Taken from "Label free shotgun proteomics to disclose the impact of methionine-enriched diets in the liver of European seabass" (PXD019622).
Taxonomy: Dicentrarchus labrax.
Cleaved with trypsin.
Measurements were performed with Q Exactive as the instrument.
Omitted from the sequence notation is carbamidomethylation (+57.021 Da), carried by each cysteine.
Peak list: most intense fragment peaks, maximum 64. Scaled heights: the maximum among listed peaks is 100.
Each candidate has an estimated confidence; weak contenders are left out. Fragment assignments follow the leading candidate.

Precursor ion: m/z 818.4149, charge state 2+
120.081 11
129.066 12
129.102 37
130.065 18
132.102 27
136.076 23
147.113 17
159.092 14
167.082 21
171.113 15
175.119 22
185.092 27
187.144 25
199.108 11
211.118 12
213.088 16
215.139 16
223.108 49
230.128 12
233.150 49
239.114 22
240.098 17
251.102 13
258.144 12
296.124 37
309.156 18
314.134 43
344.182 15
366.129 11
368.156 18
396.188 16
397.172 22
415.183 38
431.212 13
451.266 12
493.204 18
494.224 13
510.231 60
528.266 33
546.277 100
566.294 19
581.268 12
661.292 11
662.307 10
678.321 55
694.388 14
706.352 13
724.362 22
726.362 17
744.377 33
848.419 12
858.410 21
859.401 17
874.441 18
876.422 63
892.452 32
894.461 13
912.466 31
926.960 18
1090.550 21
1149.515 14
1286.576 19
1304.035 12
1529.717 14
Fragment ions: y(1) (132.102), a(2) (187.144), b(2) (215.139), y(2) (233.150), int PSE-H2O (296.124), int PPN (309.156), int PSE (314.134), y(3)-H2O (344.182), int PPNS (396.188), int TPSE (415.183), y(4)-H2O (431.212), int PPNSN (510.231), y(5)-H2O (528.266), y(5) (546.277), int PNSNPA (581.268), b(7)-H2O (706.352), b(7) (724.362), y(7)-H2O (726.362), y(7) (744.377), b(9)-H2O (874.441), b(9) (892.452), y(9)-H2O (894.461), y(9) (912.466), b(11) (1090.550)
Sequence: LTPPNSNPAPTPSETI
Reliability: 0.90
Alternatives: -
Mods: none; Monoisotopic mass: 1634.8152 Da; Precursor mass error: +0.0 ppm; Backbone bonds with an ion: 6 of 15; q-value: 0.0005; Neutral mass: 1634.815 Da; Residues the ladder does not order: L1-T2, P3-N7, P8-A9, P10-T11, P12-E14
Likely co-fragmented peptide: SYDATTHFETTCDDIKDIYR (3+), giving y(1) (175.119), b(2) (251.102), b(3) (366.129), y(3) (451.266), y(4) (566.294), y(5) (694.388)